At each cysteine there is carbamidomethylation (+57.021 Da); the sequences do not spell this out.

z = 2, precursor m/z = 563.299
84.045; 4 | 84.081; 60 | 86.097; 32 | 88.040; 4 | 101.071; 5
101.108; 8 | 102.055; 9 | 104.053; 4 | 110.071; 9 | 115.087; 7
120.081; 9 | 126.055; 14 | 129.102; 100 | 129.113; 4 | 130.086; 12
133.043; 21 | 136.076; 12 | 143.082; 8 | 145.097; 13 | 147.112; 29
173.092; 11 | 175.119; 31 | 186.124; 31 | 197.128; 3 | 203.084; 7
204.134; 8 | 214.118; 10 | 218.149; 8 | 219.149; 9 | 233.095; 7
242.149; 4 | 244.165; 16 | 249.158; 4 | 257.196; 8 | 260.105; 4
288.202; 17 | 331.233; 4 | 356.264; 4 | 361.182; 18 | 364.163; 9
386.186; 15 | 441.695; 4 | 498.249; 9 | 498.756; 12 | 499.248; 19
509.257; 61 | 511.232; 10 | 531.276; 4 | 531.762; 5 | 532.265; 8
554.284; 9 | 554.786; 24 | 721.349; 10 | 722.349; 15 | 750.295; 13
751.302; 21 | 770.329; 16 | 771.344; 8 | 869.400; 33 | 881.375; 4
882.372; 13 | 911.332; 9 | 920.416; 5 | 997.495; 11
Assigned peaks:
129.102: y1-H2O
84.081: imm. K-NH3
869.400: y7
186.124: y2-H2O
147.112: y1
554.786: precursor-NH3^2+
133.043: imm. C(cam)
499.248: y8^2+
770.329: y6
130.086: y1-NH3
997.495: y8
511.232: y4
120.081: imm. F
364.163: y3
101.108: a1
257.196: b2
204.134: y2
356.264: b3
Best hit: KKVCVFCGK
How sure: 99%
PTMs: only the fixed ones | Formula: C49H84N14O12S2 | Matched intensity: 45% | Cleavages seen: 7 of 8 | Precursor neutral mass: 1124.583 Da

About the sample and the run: The protein sample was treated with trypsin for digestion.